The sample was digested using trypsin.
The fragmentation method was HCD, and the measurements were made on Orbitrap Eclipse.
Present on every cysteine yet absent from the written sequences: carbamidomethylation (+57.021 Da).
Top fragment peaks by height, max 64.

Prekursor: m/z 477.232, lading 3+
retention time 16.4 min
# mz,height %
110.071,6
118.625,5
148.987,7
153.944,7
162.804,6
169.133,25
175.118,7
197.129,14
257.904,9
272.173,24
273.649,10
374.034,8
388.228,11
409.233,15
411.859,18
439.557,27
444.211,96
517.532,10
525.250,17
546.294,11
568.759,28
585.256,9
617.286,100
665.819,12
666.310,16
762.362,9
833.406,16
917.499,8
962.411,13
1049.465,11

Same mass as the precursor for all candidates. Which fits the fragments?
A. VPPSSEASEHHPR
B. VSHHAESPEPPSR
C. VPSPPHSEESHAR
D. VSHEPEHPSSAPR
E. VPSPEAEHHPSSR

It's A: VPPSSEASEHHPR. A count of matched b and y ions gives 13 for A, 2 for B, 6 for C, 3 for D and 6 for E.

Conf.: 99%
Interpreted peaks: 617.286 is y11^2; 444.211 is y12^3; 568.759 is y10^2; 169.133 is a2; 272.173 is y2; 411.859 is y11^3; 525.250 is y9^2; 833.406 is y7; 409.233 is y3; 197.129 is b2; 665.819 is y12^2; 546.294 is y4; 1049.465 is y9; 273.649 is y4^2; 762.362 is y6; 175.118 is y1; 110.071 is H immonium